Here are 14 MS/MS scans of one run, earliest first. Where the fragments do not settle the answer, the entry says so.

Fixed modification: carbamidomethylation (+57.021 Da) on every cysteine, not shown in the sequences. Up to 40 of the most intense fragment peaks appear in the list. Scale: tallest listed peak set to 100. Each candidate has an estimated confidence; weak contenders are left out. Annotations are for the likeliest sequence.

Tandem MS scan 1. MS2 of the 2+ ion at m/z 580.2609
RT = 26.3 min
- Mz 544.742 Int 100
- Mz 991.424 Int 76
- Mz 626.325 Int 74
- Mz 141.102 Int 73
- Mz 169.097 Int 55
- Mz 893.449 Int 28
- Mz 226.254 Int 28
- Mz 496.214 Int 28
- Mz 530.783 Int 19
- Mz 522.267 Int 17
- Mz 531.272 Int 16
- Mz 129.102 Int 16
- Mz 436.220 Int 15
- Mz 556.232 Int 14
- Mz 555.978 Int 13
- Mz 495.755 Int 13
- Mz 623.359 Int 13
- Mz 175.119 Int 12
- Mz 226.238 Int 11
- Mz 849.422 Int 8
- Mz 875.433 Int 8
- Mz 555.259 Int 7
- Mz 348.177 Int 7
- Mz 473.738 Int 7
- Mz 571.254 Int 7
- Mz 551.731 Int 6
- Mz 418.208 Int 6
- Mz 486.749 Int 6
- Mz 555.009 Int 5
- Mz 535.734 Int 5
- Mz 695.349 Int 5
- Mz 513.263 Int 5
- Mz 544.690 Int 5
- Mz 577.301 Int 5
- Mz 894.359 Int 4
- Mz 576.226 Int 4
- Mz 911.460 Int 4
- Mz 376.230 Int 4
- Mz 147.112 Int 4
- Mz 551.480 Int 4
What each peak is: 175.119 y1, 626.325 y5, 991.424 y8, 496.214 y8++, 544.742 y9++, 169.097 b2, 695.349 y6-H3PO4, 348.177 y6-H3PO4++, 893.449 y8-H3PO4, 495.755 y9-H3PO4++, 535.734 y9-H2O++, 436.220 b5-H3PO4, 141.102 a2, 531.272 p-H3PO4++, 571.254 p-H2O++
Peptide matches: {"APPTS[Phospho]PPQER": "99%"}
Intensity explained: 70% | Bond coverage: 4 of 9 | Protein: Putative extensin (At2g46630, Q9ZNU3) | Protein's organism: Arabidopsis thaliana | Observed mass: 1158.507 Da

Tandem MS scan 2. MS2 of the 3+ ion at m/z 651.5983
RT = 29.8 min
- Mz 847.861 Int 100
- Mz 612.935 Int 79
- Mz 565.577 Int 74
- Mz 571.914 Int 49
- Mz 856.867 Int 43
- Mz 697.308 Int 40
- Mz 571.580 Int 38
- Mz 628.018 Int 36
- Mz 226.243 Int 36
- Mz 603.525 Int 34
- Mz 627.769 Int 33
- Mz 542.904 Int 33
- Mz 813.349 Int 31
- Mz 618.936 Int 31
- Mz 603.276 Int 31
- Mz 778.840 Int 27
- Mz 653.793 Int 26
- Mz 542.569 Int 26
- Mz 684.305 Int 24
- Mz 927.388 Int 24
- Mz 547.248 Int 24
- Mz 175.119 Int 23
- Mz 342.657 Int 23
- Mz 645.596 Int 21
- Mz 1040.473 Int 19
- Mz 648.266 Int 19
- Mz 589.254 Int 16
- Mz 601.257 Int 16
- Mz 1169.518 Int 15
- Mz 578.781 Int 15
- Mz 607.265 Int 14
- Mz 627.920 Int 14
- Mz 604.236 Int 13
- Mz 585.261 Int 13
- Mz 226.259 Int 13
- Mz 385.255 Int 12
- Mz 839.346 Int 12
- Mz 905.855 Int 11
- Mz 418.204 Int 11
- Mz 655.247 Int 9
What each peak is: 175.119 y1, 418.204 y3, 547.248 y4, 684.305 y5, 342.657 y5++, 813.349 y6, 927.388 y7, 1040.473 y8, 1169.518 y9, 585.261 y9++, 653.793 y10++, 697.308 y11++, 778.840 y12++, 905.855 y14++, 604.236 y14+++, 627.920 y15+++, 856.867 y14-H3PO4++, 618.936 p-H3PO4+++, 645.596 p-H2O+++
Peptide matches: {"AASS[Phospho]YSHEINEHENER": "50%", "AAS[Phospho]SYSHEINEHENER": "50%"}
The peaks do not settle the modification site.
Observed mass: 1951.773 Da

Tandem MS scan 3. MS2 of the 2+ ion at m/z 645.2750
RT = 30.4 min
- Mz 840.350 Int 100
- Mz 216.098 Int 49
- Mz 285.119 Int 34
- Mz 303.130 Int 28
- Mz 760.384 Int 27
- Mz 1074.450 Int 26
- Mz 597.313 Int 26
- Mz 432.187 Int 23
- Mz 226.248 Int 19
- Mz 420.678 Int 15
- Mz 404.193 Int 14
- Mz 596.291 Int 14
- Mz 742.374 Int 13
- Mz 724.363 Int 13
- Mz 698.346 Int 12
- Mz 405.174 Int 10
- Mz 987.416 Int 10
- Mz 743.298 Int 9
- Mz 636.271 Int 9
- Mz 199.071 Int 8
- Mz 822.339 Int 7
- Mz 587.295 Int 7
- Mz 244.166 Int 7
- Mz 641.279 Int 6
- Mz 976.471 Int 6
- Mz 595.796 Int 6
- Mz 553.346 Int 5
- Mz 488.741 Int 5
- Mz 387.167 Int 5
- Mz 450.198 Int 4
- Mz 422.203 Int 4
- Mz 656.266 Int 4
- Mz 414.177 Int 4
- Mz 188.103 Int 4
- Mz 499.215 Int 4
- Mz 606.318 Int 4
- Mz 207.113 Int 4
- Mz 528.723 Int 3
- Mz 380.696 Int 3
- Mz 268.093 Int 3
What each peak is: 244.166 y2, 656.266 y6, 743.298 y7, 840.350 y8, 420.678 y8++, 987.416 y9, 1074.450 y10, 216.098 b2, 303.130 b3, 450.198 b4, 742.374 y8-H3PO4, 822.339 y8-H2O, 976.471 y10-H3PO4, 488.741 y10-H3PO4++, 528.723 y10-H2O++, 199.071 b2-NH3, 285.119 b3-H2O, 432.187 b4-H2O, 188.103 a2, 422.203 a4, 596.291 p-H3PO4++, 636.271 p-H2O++
Peptide matches: {"TNSFPSGSTS[Phospho]PK": "75%", "TNSFPSGS[Phospho]TSPK": "15%", "TNSFPSGST[Phospho]SPK": "10%"}
The peaks do not settle the modification site.
Observed mass: 1288.535 Da

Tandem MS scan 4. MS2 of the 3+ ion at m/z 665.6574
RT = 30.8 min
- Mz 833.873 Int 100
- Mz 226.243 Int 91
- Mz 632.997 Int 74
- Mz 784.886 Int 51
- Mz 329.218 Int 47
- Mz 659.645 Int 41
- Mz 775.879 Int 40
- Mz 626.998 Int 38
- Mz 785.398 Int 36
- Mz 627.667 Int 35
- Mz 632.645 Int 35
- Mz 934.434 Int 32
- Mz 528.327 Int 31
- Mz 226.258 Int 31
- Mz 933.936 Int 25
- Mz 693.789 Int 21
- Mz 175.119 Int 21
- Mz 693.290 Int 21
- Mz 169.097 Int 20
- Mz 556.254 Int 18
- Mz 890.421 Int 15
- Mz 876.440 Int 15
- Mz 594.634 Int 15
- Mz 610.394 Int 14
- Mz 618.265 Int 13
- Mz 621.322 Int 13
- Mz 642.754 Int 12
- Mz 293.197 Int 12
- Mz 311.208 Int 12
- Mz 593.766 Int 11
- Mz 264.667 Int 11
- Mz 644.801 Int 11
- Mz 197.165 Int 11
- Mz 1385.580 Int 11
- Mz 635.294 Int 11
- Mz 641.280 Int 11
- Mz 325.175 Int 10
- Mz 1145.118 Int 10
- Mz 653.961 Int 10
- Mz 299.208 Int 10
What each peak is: 175.119 y1, 528.327 y4, 264.667 y4++, 1385.580 y12, 693.290 y12++, 833.873 y15++, 556.254 y15+++, 890.421 y16++, 933.936 y17++, 329.218 b3, 610.394 b6, 784.886 y15-H3PO4++, 311.208 b3-H2O, 632.997 p-H3PO4+++, 169.097 internal PA, 693.789 y12++ isotope, 934.434 y17++ isotope
Peptide matches: {"KSLPAISGSEDQSS[Phospho]PQKR": "60%", "KSLPAISGSEDQS[Phospho]SPQKR": "15%", "KSLPAISGS[Phospho]EDQSSPQKR": "10%", "KSLPAIS[Phospho]GSEDQSSPQKR": "5%"}
The peaks do not settle the modification site.
Observed mass: 1993.950 Da

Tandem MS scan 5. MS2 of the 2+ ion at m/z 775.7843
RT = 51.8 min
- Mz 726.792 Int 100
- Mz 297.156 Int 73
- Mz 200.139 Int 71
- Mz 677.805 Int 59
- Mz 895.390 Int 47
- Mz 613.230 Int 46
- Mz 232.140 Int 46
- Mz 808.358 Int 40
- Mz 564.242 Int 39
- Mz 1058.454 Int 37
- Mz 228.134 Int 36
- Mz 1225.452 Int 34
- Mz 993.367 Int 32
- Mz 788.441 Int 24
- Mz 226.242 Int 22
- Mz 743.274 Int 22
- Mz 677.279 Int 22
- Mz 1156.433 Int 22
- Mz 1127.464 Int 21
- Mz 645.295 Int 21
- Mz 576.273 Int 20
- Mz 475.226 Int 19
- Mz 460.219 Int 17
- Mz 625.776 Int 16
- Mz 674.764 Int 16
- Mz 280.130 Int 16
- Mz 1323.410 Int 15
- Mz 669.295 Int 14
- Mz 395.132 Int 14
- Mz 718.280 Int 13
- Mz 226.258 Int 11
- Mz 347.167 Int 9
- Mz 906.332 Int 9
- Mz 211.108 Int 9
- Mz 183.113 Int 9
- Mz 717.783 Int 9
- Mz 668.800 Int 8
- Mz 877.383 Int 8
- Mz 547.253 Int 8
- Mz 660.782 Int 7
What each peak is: 232.140 y2, 347.167 y3, 475.226 y5, 576.273 y6, 743.274 y7, 906.332 y8, 993.367 y9, 1156.433 y10, 228.134 b2, 395.132 b3, 280.130 y6-NH3++, 645.295 y7-H3PO4, 808.358 y8-H3PO4, 895.390 y9-H3PO4, 1058.454 y10-H3PO4, 1225.452 y11-H3PO4, 613.230 y11-H3PO4++, 211.108 b2-NH3, 297.156 b3-H3PO4, 460.219 b4-H3PO4, 547.253 b5-H3PO4, 200.139 a2, 726.792 p-H3PO4++
Peptide matches: {"NLS[Phospho]YSYS[Phospho]TGADGR": "98%"}
Intensity explained: 70% | Bond coverage: 9 of 12 | Observed mass: 1549.554 Da

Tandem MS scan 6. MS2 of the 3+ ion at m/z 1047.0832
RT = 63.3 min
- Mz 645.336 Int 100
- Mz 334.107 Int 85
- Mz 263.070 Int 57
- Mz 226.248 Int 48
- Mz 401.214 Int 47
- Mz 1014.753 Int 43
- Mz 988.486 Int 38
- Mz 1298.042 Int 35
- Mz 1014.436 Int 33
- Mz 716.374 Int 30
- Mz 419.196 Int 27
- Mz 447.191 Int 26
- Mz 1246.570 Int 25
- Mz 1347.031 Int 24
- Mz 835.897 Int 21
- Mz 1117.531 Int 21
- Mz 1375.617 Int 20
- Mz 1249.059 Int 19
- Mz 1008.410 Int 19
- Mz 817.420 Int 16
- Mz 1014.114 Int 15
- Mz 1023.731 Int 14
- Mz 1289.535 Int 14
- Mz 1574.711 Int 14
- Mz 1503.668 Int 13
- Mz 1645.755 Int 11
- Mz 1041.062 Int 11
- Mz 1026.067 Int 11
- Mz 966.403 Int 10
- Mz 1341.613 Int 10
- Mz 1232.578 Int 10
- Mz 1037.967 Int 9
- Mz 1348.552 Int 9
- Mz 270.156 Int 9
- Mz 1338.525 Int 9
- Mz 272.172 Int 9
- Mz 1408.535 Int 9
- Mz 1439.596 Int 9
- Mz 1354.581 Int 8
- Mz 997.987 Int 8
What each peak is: 401.214 y3, 645.336 y5, 716.374 y6, 817.420 y7, 988.486 y9, 1117.531 y10, 1246.570 y11, 1375.617 y12, 1503.668 y13, 1574.711 y14, 1645.755 y15, 1347.031 y25++, 263.070 b2, 334.107 b3, 447.191 b4, 1298.042 y25-H3PO4++, 1338.525 y25-NH3++, 1354.581 y26-H3PO4++, 419.196 a4
Peptide matches: {"DM[Oxidation]AIGNDS[Phospho]GGS[Phospho]NKAAAQEEEGNTAPFPER": "99%"}
Intensity explained: 64% | Bond coverage: 14 of 28 | Observed mass: 3138.228 Da

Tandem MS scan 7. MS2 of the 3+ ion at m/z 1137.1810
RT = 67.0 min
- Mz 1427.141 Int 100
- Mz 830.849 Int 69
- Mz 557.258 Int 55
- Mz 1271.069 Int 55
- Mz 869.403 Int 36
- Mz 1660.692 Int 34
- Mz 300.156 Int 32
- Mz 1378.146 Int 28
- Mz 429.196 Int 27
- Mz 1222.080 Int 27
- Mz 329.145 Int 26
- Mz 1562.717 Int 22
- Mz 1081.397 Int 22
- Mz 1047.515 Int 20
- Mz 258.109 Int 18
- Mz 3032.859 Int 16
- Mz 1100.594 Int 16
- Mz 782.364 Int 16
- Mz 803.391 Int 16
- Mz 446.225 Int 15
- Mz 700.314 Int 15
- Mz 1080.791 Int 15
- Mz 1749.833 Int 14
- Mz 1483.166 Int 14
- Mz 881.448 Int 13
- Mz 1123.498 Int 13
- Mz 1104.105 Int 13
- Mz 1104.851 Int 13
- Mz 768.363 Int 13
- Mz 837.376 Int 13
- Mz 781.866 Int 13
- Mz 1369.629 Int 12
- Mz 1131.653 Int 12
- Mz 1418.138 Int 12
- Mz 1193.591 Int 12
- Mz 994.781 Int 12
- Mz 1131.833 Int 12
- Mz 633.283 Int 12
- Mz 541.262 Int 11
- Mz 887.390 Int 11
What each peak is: 700.314 y6, 837.376 y7, 1047.515 y9, 1660.692 y14, 830.849 y14++, 887.390 y15++, 1271.069 y22++, 1427.141 y25++, 300.156 b3, 429.196 b4, 557.258 b5, 869.403 b8, 1749.833 b16, 1562.717 y14-H3PO4, 781.866 y14-H3PO4++, 1222.080 y22-H3PO4++, 1378.146 y25-H3PO4++, 1418.138 y25-H2O++, 258.109 internal EQ, 329.145 internal AEQ, 782.364 y14-H3PO4++ isotope
Peptide matches: {"VEAEQPSQPAQSQQQLPEGYS[Phospho]PIHSSEYSK": "90%"}
Intensity explained: 71% | Bond coverage: 9 of 29 | Protein: Binding partner of ACD11 1 (BPA1, Q9LFD5) | Protein's organism: Arabidopsis thaliana | Observed mass: 3408.521 Da

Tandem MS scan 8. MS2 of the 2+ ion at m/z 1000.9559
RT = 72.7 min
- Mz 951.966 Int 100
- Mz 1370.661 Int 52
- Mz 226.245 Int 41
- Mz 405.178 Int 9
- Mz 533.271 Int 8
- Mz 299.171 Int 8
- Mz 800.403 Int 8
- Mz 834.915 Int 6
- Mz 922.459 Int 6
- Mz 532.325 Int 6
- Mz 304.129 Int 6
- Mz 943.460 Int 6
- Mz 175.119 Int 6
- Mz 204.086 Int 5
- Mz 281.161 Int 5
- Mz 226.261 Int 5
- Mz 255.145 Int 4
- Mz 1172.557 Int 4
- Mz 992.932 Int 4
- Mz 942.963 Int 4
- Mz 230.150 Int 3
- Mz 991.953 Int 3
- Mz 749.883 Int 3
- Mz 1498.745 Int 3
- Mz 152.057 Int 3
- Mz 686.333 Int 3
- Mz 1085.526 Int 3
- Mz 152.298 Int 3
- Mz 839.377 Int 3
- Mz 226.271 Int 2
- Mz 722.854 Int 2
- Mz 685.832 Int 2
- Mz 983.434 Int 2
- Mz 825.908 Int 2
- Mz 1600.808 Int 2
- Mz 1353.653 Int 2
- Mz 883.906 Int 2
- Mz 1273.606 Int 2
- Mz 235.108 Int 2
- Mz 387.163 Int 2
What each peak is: 175.119 y1, 532.325 y4, 922.459 y8, 1085.526 y9, 1172.557 y10, 1273.606 y11, 1370.661 y12, 685.832 y12++, 1498.745 y13, 749.883 y13++, 800.403 y14++, 883.906 y15++, 235.108 b2, 834.915 y15-H3PO4++, 304.129 b3-H3PO4, 405.178 b4-H3PO4, 533.271 b5-H3PO4, 951.966 p-H3PO4++, 991.953 p-H2O++, 230.150 internal TK, 686.333 y12++ isotope
Peptide matches: {"SFS[Phospho]TKPTSYSSSEPIFR": "98%"}
Intensity explained: 70% | Bond coverage: 10 of 16 | Observed mass: 1999.897 Da

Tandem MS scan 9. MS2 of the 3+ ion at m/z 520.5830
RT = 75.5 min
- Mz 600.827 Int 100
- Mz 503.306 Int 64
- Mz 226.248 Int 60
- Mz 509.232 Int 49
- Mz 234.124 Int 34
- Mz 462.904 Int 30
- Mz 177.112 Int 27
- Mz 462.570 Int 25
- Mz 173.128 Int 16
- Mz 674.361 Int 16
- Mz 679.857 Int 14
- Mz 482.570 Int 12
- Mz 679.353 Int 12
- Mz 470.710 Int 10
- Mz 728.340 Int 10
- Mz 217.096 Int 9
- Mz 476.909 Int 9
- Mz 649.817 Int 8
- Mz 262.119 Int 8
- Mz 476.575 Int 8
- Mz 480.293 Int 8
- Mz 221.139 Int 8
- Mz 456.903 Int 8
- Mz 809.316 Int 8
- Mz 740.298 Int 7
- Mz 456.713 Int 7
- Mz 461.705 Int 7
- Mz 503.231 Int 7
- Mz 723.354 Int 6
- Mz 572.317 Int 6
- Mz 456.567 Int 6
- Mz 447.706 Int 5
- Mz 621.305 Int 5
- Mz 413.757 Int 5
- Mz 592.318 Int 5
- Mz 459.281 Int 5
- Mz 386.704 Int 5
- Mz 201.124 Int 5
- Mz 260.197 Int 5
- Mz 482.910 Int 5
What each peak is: 260.197 y2, 480.293 y8++, 621.305 y10++, 649.817 y11++, 723.354 y12++, 482.570 y12+++, 262.119 b2, 572.317 y10-H3PO4++, 600.827 y11-H3PO4++, 674.361 y12-H3PO4++, 234.124 a2
Peptide matches: {"NFGS[Phospho]DSEKLEIIK": "80%", "NFGSDS[Phospho]EKLEIIK": "5%"}
The peaks do not settle the modification site.
Observed mass: 1558.727 Da

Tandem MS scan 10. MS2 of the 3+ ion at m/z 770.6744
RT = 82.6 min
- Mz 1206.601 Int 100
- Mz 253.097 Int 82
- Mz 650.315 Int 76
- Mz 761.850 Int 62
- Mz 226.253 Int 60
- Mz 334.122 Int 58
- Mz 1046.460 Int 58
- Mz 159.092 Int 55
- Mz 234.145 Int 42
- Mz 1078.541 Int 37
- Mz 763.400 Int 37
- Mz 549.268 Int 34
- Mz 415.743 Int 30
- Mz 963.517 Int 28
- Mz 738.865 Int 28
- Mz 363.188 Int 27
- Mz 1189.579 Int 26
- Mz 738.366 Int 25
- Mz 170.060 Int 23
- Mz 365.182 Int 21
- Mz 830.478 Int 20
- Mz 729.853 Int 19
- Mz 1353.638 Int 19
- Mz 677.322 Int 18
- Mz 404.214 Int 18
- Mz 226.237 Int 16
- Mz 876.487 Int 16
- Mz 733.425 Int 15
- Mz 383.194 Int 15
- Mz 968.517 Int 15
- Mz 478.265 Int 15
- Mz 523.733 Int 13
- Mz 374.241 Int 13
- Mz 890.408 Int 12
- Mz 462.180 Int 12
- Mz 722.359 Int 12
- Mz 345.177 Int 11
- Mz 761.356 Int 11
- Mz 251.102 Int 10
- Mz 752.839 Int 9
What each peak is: 374.241 y3, 733.425 y6, 830.478 y7, 415.743 y7++
Peptide matches: {"AASTTGMSSM[Oxidation]VADSS[Phospho]PPYVNLK": "20%", "AASTTGM[Oxidation]SSMVADSS[Phospho]PPYVNLK": "15%", "AASTTGM[Oxidation]SSMVADS[Phospho]SPPYVNLK": "15%"}
The peaks do not settle the modification site.
Observed mass: 2309.001 Da
Probable second peptide in the scan: WM[Oxidation]QDSLITWESK (2+, m/z 770.36): 234.145 y2, 334.122 b2, 363.188 y3, 462.180 b3, 549.268 y4, 650.315 y5, 763.400 y6, 876.487 y7, 890.408 b7, 963.517 y8, 1078.541 y9, 1206.601 y10, 1353.638 y11

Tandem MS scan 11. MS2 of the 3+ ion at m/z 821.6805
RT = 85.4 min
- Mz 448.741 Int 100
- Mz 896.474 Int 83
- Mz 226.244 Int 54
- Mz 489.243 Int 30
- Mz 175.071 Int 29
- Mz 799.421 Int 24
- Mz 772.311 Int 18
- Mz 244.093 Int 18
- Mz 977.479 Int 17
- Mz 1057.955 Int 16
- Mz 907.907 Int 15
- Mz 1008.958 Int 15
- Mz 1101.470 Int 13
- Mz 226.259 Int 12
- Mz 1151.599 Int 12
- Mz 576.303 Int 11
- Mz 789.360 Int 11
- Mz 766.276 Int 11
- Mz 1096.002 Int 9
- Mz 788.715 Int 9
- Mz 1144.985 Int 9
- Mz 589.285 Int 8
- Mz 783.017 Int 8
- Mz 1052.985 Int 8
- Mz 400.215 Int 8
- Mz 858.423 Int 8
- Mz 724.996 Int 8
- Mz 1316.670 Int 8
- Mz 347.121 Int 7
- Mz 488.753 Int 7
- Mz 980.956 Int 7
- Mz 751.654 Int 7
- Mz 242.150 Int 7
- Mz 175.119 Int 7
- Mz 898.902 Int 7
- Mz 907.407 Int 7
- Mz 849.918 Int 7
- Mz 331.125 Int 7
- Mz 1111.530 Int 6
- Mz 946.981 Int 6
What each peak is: 175.119 y1, 589.285 y4, 799.421 y6, 400.215 y6++, 896.474 y7, 448.741 y7++, 1151.599 y10, 576.303 y10++, 907.407 y16++, 1057.955 y19++, 1101.470 y20++, 1144.985 y21++, 175.071 b2, 858.423 y16-H3PO4++, 898.902 y16-NH3++, 1008.958 y19-H3PO4++, 1096.002 y21-H3PO4++, 244.093 b3-H2O, 331.125 b4-H2O, 347.121 internal SSGD, 907.907 y16++ isotope
Peptide matches: {"SSSSGDEGGFSFS[Phospho]PGTPPIYNHR": "80%", "SSSSGDEGGFS[Phospho]FSPGTPPIYNHR": "10%"}
The peaks do not settle the modification site.
Observed mass: 2462.020 Da

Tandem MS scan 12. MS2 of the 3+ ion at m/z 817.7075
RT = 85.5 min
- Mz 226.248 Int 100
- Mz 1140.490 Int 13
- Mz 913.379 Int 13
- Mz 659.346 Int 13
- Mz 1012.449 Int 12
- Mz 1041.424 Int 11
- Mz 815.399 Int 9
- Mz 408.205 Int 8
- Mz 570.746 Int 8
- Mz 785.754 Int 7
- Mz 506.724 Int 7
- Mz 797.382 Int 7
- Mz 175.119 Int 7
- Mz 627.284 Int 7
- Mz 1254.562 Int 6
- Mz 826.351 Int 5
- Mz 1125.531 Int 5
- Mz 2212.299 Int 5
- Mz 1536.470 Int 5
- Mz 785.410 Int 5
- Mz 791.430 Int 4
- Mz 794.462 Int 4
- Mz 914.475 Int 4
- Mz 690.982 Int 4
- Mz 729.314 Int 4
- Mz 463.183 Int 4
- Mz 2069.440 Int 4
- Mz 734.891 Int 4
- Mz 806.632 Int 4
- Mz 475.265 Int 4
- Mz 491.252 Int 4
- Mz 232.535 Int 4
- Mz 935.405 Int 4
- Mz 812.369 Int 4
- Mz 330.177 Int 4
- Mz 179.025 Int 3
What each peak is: 175.119 y1, 475.265 y4, 659.346 y6, 330.177 y6++, 826.351 y7, 913.379 y8, 1012.449 y9, 506.724 y9++, 1125.531 y10, 815.399 y8-H3PO4, 408.205 y8-H3PO4++, 914.475 y9-H3PO4, 463.183 internal PSYD, 491.252 internal YDVI
Peptide matches: {"SVPSYSGSPSYDVIVSS[Phospho]PSSVNR": "90%"}
Intensity explained: 31% | Bond coverage: 7 of 22 | Observed mass: 2450.101 Da

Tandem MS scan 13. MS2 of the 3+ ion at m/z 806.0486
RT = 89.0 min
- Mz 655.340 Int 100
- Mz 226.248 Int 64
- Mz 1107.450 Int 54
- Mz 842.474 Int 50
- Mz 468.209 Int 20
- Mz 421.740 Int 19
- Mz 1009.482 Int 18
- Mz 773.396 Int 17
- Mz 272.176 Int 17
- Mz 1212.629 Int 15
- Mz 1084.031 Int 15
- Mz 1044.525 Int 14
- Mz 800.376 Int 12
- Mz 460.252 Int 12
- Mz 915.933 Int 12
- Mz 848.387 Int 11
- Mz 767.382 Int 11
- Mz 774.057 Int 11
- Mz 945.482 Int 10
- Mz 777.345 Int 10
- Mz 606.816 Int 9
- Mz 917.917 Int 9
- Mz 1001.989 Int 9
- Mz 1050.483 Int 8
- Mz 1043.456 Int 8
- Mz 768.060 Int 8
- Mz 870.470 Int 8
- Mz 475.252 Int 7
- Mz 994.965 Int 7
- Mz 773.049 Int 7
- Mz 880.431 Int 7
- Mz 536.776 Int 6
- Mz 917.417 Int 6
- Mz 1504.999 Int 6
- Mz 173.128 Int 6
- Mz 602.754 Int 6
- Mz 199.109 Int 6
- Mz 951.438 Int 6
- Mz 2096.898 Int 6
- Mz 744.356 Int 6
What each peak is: 460.252 y4, 842.474 y8, 421.740 y8++, 1044.525 y10, 1212.629 y12, 606.816 y12++, 655.340 y13++, 1107.450 b9, 602.754 b10++, 1009.482 b9-H3PO4, 1043.456 b9-CH4SO, 773.396 p-H3PO4+++, 800.376 p-NH3+++, 199.109 internal PT, 468.209 internal PPASD
Peptide matches: {"S[Phospho]LHISM[Oxidation]NLDPPASDPTALPSTR": "45%", "SLHIS[Phospho]M[Oxidation]NLDPPASDPTALPSTR": "10%"}
The peaks do not settle the modification site.
Observed mass: 2415.124 Da

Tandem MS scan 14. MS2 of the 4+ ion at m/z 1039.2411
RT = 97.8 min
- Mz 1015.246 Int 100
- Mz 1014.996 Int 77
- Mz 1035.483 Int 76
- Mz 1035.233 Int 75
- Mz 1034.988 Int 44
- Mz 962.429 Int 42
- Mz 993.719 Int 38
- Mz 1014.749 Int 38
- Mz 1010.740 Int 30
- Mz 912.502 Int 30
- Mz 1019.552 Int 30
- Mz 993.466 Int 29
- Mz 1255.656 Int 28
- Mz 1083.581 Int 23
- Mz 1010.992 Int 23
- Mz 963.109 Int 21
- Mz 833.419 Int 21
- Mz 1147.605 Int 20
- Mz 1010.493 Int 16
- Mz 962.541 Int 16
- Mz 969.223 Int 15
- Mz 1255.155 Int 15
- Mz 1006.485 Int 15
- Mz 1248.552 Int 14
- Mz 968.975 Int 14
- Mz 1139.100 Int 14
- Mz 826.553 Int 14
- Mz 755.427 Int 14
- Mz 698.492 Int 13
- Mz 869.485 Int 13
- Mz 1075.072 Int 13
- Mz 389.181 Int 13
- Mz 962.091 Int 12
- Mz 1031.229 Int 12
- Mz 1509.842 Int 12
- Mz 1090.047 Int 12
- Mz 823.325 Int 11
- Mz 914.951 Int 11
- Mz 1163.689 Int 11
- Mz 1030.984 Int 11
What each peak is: 698.492 y6, 826.553 y7, 1163.689 y10, 1509.842 y14, 755.427 y14++, 912.502 y17++, 1019.552 y19++, 1083.581 y20++, 1147.605 y21++, 1255.155 y23++, 823.325 b14++, 1075.072 y20-NH3++, 1139.100 y21-NH3++, 1014.749 p-H3PO4++++, 1034.988 p-NH3++++, 1014.996 p-H3PO4++++ isotope, 1015.246 p-H3PO4++++ 2nd isotope, 1035.233 p-NH3++++ isotope, 1035.483 p-NH3++++ 2nd isotope, 1255.656 y23++ isotope
Peptide matches: {"S[Phospho]PSQVHHYGNNNTESQQQDVSNLSTSAAEHQILILAR": "75%", "SPS[Phospho]QVHHYGNNNTESQQQDVSNLSTSAAEHQILILAR": "10%"}
The peaks do not settle the modification site.
Observed mass: 4152.935 Da

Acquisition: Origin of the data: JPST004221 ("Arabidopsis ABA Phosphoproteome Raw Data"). The sample originates from Arabidopsis thaliana. Recorded for this sample: strain: Col-0; genotype: wild type; material: root; treatment: abscisic acid (ABA); dose: 50 µM; time: 0 min; extract: phosphopeptide enrichment (HAMMOC). Digested with trypsin. Spectra from Q Exactive, fragmentation method HCD.